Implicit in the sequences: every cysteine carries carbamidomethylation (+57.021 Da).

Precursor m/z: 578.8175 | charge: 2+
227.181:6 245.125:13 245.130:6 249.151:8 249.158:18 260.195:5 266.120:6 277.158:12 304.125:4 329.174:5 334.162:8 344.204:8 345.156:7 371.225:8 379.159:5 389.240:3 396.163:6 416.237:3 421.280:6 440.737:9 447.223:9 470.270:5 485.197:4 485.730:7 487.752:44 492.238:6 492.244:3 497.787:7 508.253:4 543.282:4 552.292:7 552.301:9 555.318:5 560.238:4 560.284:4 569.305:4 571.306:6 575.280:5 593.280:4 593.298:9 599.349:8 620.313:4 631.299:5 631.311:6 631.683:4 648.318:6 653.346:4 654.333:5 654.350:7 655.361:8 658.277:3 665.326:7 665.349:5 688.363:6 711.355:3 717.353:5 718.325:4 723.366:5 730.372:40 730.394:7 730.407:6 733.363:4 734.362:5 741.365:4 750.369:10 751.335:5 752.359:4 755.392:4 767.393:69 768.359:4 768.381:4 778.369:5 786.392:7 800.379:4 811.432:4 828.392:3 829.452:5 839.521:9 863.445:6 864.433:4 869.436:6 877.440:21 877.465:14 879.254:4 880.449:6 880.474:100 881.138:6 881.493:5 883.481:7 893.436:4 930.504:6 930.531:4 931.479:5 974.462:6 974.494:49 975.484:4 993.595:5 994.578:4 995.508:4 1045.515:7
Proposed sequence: YLINTYELK [0.99]
Modifications: none
Elemental formula: C55H85N11O16
Calculated monoisotopic mass: 1155.6176 Da
Cleavages seen: 6 of 8
Protein: Uncharacterized protein (NEF87_004486, A0ABY6HXW5)
Protein positions: 2149-2157
Residues the ladder does not order: Y1-L2, L8-K9
Annotated peaks: a2 = 249.158, y2 = 260.195, b2 = 277.158, y3-H2O = 371.225, NTY internal = 379.159, y3 = 389.240, y7^2 = 440.737, INTY internal = 492.244, y4 = 552.301, y5 = 653.346, b6-H2O = 750.369, y6 = 767.393, b6 = 768.381, y7-NH3 = 863.445, y7 = 880.474

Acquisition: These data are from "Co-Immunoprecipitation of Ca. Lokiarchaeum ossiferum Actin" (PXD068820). The sample analysed here came from Candidatus Lokiarchaeum ossiferum. Digestion protease: trypsin. Mass spectrometer used: timsTOF HT.